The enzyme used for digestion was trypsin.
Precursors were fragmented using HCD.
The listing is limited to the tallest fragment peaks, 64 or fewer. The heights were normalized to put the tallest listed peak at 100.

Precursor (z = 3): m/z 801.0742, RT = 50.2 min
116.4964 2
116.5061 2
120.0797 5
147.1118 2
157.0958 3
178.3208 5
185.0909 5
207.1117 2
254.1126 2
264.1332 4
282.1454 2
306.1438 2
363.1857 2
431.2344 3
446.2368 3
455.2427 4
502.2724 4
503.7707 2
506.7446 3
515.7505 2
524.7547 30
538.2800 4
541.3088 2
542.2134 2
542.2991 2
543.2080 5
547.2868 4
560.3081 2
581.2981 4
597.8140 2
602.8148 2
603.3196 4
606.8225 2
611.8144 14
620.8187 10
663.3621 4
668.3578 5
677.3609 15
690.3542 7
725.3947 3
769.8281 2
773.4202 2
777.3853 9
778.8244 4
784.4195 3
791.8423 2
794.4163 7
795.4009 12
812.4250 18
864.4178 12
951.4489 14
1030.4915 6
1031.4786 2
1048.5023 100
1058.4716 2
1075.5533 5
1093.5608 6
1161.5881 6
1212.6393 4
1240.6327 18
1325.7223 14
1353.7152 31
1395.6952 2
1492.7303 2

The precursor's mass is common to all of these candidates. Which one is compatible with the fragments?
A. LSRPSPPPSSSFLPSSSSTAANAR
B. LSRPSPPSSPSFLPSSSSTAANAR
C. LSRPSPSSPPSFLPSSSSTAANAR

Answer: C (LSRPSPSSPPSFLPSSSSTAANAR).

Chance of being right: 99%
Marked peaks:
imm. F: 120.0797
internal PS-CO: 157.0958
internal PS: 185.0909
internal PSP-H2O: 264.1332
internal PSP: 282.1454
y(4)+: 431.2344
b(9)-H2O++: 446.2368
b(9)++: 455.2427
y(5)+: 502.2724
b(10)++: 503.7707
y(11)-H2O++: 515.7505
y(11)++: 524.7547
b(11)-H2O++: 538.2800
b(5)+: 541.3088
internal PPSFL: 542.2991
b(11)++: 547.2868
y(12)++: 581.2981
y(6)+: 603.3196
b(12)-H2O++: 611.8144
b(12)++: 620.8187
b(13)-H2O++: 668.3578
b(13)++: 677.3609
y(7)+: 690.3542
b(7)+: 725.3947
y(8)+: 777.3853
b(8)-H2O+: 794.4163
y(16)++: 795.4009
b(8)+: 812.4250
y(9)+: 864.4178
y(10)+: 951.4489
y(11)-H2O+: 1030.4915
y(11)-NH3+: 1031.4786
y(11)+: 1048.5023
b(11)-H2O+: 1075.5533
b(11)+: 1093.5608
y(12)+: 1161.5881
a(12)+: 1212.6393
b(12)+: 1240.6327
a(13)+: 1325.7223
b(13)+: 1353.7152
y(14)+: 1395.6952
y(15)+: 1492.7303